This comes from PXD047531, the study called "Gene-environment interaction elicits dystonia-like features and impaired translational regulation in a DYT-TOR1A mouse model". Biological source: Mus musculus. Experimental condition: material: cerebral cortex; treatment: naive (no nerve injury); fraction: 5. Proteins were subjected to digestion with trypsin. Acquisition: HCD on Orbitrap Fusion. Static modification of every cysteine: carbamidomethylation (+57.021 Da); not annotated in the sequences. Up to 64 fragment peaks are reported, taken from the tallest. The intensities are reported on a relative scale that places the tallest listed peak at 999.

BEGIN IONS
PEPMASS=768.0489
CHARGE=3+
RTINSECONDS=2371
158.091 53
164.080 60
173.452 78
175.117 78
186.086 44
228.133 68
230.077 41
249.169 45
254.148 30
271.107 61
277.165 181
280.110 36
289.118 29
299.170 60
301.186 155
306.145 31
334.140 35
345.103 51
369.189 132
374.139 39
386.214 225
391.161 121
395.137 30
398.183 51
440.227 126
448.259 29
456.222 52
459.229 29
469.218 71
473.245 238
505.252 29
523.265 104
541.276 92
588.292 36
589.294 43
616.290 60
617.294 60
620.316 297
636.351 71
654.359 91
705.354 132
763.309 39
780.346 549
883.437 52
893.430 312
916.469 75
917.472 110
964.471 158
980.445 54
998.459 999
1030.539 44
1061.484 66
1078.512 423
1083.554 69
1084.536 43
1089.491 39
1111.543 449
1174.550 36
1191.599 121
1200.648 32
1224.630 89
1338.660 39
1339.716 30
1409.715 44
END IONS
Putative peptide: [Delta:H(2)C(2)]-HLYTLDGGDIINALCFSPNR - likely
Neutral mass: 2301.125 Da
Interpreted peaks: 158.091 [y1-NH3+], 164.080 [b1+], 175.117 [y1+], 186.086 [internal NA], 228.133 [internal IN], 230.077 [internal DGG], 249.169 [a2+], 277.165 [b2+], 299.170 [internal INA], 345.103 [internal DGGD], 369.189 [y3-NH3+], 386.214 [y3+], 395.137 [internal CFS], 440.227 [b3+], 456.222 [y4-NH3+], 473.245 [y4+], 523.265 [b4-H2O+], 541.276 [b4+], 620.316 [y5+], 636.351 [b5-H2O+], 654.359 [b5+], 705.354 [b13++], 763.309 [y6-NH3+], 780.346 [y6+], 883.437 [b8+], 893.430 [y7+], 964.471 [y8+], 980.445 [b9-H2O+], 998.459 [b9+], 1061.484 [y9-NH3+], 1078.512 [y9+], 1083.554 [a10+], 1111.543 [b10+], 1174.550 [y10-NH3+], 1191.599 [y10+], 1224.630 [b11+], 1338.660 [b12+], 1409.715 [b13+]